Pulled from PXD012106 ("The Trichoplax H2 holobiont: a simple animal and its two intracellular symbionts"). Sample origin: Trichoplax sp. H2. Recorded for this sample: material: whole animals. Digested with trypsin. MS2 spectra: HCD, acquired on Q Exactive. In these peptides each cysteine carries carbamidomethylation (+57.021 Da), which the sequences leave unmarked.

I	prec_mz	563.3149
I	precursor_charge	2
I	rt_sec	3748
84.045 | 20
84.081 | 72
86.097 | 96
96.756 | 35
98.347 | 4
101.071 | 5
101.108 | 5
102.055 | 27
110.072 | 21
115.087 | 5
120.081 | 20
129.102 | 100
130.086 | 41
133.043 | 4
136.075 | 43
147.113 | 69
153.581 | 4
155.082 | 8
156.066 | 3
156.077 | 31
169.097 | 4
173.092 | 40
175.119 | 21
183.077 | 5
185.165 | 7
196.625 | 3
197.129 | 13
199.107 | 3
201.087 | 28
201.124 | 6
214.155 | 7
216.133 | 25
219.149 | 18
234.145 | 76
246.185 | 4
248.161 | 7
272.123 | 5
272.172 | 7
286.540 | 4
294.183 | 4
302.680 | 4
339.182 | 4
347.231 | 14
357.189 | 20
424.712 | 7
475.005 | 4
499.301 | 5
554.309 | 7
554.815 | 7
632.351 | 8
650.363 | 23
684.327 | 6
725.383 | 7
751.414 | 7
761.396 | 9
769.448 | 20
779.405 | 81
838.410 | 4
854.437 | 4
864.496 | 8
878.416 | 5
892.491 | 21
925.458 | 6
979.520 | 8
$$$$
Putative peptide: EARPPVEISK (very strong, 99%)
Modified residues: none | Calculated monoisotopic mass: 1124.6190 Da | Explained intensity: 73% | From protein: NADH dehydrogenase [ubiquinone] 1 alpha subcomplex subunit 7 (TRIADDRAFT_64063, B3S1S9) | Location: 67-76 | Observed mass: 1124.615 Da | Residues the ladder does not order: E1-A2, P4-V6
Peaks accounted for: {"84.045": "imm(E-H2O)", "84.081": "imm(K-NH3)", "86.097": "imm(L/I)", "101.108": "imm(K)", "102.055": "a1", "129.102": "y1-H2O", "130.086": "y1-NH3", "147.113": "y1", "173.092": "a2", "183.077": "b2-H2O", "197.129": "int PV", "201.087": "b2", "201.124": "int IS", "216.133": "y2-H2O", "234.145": "y2", "294.183": "int PPV", "339.182": "b3-H2O", "347.231": "y3", "357.189": "b3", "554.309": "precursor-H2O++", "554.815": "precursor-H2O++ iso1", "632.351": "b6-H2O", "650.363": "b6", "751.414": "a7", "761.396": "b7-H2O", "769.448": "y7", "779.405": "b7", "864.496": "a8", "892.491": "b8", "979.520": "b9"}